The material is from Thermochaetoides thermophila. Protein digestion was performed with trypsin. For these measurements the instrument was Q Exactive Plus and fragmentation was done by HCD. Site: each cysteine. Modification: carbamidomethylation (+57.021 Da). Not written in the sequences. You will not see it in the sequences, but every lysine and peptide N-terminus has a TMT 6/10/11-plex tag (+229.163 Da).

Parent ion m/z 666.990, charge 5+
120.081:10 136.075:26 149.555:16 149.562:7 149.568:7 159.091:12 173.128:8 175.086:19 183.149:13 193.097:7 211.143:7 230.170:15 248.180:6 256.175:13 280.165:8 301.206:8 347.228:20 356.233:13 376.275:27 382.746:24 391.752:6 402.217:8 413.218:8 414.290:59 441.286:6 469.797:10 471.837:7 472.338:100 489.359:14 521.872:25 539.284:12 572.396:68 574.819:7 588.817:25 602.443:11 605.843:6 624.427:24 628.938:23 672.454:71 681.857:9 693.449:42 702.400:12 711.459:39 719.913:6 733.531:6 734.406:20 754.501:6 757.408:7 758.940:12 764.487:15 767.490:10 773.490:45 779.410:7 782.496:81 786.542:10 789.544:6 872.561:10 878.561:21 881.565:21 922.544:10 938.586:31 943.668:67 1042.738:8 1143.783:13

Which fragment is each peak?
y1 376.275; y2 733.531; y4 943.668; y4(2+) 472.338; y5 1042.738; y5(2+) 521.872; y6 1143.783; y6(2+) 572.396; y7(2+) 628.938; y8(2+) 672.454; y9(2+) 773.490; y11(2+) 878.561; b1 301.206; b2 414.290; b4 624.427; b5 711.459; b6 782.496; b7 881.565; b8 938.586; b5-18 693.449; b6-18 764.487; a6 754.501; internal-IP-28 183.149; internal-IP 211.143; internal-PLW[Oxidation] 413.218; immonium Y 136.075; immonium W 159.091; cleaved tag 230.170

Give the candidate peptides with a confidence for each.
AIPLSAVGYTGDSNPLW[Oxidation]SITVPLKK [fairly confident, 90%]

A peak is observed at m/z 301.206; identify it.
At m/z 301.206: b1, corresponding to the first residue (A), charge 1+.

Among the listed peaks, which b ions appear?
b1, b2, b4, b5, b6, b7 and b8.